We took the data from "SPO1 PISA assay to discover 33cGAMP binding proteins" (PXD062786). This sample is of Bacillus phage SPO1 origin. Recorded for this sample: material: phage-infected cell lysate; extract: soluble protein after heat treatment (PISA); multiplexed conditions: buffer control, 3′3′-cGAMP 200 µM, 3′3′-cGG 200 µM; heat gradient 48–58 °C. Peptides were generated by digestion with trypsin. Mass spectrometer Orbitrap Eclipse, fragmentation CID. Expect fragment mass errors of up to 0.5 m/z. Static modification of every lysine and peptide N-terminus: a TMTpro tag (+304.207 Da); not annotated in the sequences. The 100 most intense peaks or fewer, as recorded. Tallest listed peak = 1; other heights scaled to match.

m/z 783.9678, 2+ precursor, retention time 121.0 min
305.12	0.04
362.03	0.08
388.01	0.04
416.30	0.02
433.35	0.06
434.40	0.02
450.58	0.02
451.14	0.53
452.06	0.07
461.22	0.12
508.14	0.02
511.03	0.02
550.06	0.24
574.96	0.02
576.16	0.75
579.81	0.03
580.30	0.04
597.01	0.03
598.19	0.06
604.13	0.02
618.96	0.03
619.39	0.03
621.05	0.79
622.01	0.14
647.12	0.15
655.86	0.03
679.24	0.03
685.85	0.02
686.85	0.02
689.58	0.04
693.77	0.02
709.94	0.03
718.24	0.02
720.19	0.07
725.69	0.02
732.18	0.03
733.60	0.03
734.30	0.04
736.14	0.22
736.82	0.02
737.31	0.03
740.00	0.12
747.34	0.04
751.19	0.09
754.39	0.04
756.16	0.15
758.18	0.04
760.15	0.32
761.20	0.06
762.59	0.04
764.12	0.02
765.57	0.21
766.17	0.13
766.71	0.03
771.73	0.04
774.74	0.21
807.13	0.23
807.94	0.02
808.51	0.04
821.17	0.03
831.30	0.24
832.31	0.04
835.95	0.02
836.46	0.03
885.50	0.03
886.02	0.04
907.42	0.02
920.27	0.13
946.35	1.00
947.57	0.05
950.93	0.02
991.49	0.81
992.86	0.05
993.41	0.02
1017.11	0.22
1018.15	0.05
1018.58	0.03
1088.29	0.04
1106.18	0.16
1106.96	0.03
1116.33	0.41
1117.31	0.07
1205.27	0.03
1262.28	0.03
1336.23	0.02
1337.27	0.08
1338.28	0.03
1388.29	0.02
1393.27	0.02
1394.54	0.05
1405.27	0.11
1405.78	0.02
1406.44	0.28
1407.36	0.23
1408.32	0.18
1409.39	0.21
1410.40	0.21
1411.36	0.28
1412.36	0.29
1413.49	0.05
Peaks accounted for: 362.03 b1, 451.14 y1, 452.06 y1 iso1, 461.22 b2, 550.06 y2, 576.16 b3, 604.13 y3-17, 621.05 y3, 622.01 y3 iso1, 647.12 b4, 718.24 y4-18, 736.14 y4, 760.15 b5, 761.20 b5 iso1, 774.74 precursor-18^2, 807.13 y5, 807.94 y5 iso1, 831.30 b6, 832.31 b6 iso1, 920.27 y6, 946.35 b7, 991.49 y7, 1017.11 b8, 1018.15 b8 iso1, 1106.18 y8, 1116.33 b9, 1117.31 b9 iso1
First choice: GVDALADAVK [99%]
Modified residues: only the fixed ones
Precursor error: -4.1 ppm
Bond coverage: 9 of 9
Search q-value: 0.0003
Neutral mass: 1565.921 Da